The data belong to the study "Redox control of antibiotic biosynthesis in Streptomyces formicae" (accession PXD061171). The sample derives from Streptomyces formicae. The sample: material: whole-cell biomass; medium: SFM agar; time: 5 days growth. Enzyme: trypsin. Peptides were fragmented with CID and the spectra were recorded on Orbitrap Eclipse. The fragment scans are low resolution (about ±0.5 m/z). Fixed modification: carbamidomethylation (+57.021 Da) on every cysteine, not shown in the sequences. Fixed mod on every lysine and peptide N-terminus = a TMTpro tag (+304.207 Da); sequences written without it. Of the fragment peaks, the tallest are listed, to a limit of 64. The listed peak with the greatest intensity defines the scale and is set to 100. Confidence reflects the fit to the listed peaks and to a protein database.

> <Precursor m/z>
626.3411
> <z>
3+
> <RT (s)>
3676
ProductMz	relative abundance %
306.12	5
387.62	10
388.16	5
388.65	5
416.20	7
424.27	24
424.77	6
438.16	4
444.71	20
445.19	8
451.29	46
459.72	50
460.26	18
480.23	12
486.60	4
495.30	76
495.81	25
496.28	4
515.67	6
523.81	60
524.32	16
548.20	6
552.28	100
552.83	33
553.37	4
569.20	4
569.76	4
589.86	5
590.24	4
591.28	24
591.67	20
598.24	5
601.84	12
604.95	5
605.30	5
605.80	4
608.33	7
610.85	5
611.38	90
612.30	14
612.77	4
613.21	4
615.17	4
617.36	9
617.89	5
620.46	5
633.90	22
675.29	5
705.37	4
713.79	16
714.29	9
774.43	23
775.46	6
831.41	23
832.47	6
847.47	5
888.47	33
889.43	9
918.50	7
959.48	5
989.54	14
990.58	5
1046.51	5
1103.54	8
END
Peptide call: LSAEAAAAGGYCK
ID confidence: very high
Modifications: only the fixed ones
Chemical formula: C69[13C]14H135N17[15N]4O25S
Theoretical neutral mass: 1876.0010 Da
Backbone bonds with an ion: 8 of 12
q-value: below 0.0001
Residues whose order the peaks leave open: L1-E4
Labelled peaks: b10 2+ (552.28), y2 (611.38), b8 2+ (495.30), b9 2+ (523.81), b7 2+ (459.72), y1 (451.29), y5 (888.47), b6 2+ (424.27), y4 (831.41), y3 (774.43), b11 2+ (633.90), y5 2+ (444.71), b12 2+ (713.79), y2 isotope (612.30), b8 (989.54), y6 2+ (480.23), y3 2+ (387.62), y5 isotope (889.43), b10 (1103.54), b7 (918.50), y4 isotope (832.47), y3 isotope (775.46), y6 (959.48), b9 (1046.51), b8 isotope (990.58), b6 (847.47), b4 (705.37)